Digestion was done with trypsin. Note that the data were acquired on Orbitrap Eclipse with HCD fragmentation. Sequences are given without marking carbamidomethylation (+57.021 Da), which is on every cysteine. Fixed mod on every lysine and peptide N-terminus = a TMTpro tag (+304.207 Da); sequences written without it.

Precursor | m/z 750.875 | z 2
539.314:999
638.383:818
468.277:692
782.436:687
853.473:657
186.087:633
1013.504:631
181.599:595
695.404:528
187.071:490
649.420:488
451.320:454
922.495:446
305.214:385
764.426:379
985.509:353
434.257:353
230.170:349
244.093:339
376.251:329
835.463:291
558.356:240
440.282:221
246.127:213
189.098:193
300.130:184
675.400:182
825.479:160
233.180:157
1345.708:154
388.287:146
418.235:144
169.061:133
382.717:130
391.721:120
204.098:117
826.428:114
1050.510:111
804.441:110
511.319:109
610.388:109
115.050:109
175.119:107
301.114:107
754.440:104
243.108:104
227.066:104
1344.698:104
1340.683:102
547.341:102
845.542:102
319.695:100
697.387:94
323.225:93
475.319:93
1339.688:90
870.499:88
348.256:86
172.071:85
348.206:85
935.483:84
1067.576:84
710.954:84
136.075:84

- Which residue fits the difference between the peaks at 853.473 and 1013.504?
  Gap of 160.031 observed, consistent with residue mass 160.031 for cysteine (C) with carbamidomethylation.

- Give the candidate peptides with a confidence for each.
  YAVGSACIGGGQG, probability 99%

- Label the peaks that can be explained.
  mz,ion
115.05,internal GG
136.08,imm(Y)
172.07,internal GGG
186.09,y2-18
187.07,y2-17
204.10,y2
243.11,y3-18
244.09,y3-17
300.13,y4-18
301.11,y4-17
305.21,intact tag
440.28,a1
468.28,b1
511.32,a2
539.31,b2
610.39,a3
638.38,b3
695.40,b4
754.44,a5
764.43,b5-18
782.44,b5
825.48,a6
835.46,b6-18
853.47,b6
985.51,a7
1013.50,b7

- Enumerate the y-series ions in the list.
  y2.